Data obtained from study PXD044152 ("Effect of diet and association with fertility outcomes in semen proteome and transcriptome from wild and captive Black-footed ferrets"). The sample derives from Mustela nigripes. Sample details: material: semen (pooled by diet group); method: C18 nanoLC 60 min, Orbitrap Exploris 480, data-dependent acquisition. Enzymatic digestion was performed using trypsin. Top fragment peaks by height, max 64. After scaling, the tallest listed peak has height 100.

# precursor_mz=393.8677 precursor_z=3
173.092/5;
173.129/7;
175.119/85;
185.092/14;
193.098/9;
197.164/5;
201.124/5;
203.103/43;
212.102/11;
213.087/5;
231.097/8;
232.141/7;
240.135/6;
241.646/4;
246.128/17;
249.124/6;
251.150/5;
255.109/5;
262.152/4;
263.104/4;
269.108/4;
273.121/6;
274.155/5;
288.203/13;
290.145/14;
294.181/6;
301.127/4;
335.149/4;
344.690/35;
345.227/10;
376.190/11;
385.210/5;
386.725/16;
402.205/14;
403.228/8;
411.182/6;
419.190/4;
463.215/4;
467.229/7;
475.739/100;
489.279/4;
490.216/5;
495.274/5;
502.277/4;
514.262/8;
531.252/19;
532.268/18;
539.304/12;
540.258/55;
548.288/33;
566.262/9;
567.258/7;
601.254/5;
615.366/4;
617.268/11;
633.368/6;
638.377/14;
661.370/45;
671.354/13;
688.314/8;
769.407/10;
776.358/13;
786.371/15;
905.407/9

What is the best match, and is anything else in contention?
C[Carbamidomethyl]LHMVGHLGR
Assignment confidence: 99%

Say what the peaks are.
y1 175.119, y2 232.141, y4(2+) 241.646, a2 246.128, y3 345.227, y7(2+) 385.210, b3 411.182, y5 539.304, y6 638.377, y7 769.407

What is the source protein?
Disintegrin and metalloproteinase domain-containing protein 29-like (LOC101683870, A0A8U0T8T7, Mustela putorius), residues 308 to 317 (shared; other genes: 1).

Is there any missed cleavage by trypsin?
The peptide contains none.

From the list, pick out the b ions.
b3.